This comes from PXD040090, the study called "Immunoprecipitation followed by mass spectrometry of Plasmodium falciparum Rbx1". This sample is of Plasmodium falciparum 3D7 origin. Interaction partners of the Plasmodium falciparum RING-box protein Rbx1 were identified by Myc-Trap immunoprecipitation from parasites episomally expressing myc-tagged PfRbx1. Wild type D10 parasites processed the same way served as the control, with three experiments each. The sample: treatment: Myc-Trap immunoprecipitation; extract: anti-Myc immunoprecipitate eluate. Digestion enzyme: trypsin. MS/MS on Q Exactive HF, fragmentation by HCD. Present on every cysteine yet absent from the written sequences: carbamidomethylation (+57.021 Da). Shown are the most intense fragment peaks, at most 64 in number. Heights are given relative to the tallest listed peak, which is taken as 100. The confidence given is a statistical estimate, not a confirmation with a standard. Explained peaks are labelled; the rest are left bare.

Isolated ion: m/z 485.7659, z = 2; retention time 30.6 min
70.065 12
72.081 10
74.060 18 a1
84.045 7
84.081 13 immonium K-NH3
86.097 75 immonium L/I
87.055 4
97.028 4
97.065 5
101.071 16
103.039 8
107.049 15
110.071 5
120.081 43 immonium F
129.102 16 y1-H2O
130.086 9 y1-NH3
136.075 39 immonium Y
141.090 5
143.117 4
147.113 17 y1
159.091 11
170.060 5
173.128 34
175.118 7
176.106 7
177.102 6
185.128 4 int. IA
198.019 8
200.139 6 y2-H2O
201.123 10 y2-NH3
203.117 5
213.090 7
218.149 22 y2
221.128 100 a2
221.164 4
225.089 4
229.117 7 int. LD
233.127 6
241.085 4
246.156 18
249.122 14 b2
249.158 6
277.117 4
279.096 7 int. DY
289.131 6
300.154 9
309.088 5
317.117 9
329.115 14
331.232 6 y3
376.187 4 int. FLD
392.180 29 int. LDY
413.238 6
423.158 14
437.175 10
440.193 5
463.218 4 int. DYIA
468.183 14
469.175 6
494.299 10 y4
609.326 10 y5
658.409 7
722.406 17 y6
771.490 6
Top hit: TFLDYIAK - high, 99%
Calculated monoisotopic mass: 969.5171 Da
Precursor mass error: +0.1 ppm
Bonds covered: 6 of 7
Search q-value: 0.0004
Protein: V-type proton ATPase subunit (PF3D7_1464700, Q8IKJ0)
Protein positions: 92-99
Organism: Plasmodium falciparum
Order not shown by the fragments: T1-F2